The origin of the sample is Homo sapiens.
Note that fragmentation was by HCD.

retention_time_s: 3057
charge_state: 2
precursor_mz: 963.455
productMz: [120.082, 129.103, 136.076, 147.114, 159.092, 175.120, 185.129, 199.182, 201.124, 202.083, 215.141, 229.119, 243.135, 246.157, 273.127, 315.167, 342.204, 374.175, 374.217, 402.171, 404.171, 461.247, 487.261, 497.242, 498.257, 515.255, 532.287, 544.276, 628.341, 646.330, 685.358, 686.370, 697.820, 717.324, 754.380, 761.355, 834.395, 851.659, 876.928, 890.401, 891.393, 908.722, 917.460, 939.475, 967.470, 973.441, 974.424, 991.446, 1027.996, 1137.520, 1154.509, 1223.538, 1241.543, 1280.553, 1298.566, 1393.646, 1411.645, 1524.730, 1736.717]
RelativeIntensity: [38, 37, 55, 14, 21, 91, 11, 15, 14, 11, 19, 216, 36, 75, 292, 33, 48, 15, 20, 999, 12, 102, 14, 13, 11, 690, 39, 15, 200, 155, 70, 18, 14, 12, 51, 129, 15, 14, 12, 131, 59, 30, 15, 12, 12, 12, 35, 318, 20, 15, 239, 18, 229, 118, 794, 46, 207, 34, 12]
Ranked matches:
1. (+42.01)-MVELLGSYTEDNASQAR (prob. 0.99)
Mods: acetylation on the N-terminus
Calculated mass: 1924.8837 Da
Backbone bonds with an ion: 16 of 16
Protein match: Eukaryotic translation initiation factor 3 subunit M (EIF3M, Q7L2H7)
Protein positions: 185-201
Taxon: Homo sapiens
Order not fixed by the main ion series: none
Identified fragments:
175.12	y1
246.16	y2
374.22	y3
461.25	y4
532.29	y5
646.33	y6
761.36	y7
890.40	y8
991.45	y9
1154.51	y10
1241.54	y11
1298.57	y12
1411.65	y13
1524.73	y14
876.93	y16^2
273.13	b2
402.17	b3
515.26	b4
628.34	b5
685.36	b6
973.44	y9-18
974.42	y9-17
1223.54	y11-18
1393.65	y13-18
697.82	y13-17^2
497.24	b4-18
754.38	b7-18
374.18	a3
487.26	a4
201.12	int(VE-28)
215.14	int(EL-28)
229.12	int(VE)
243.14	int(EL)
342.20	int(VEL)
136.08	imm. Y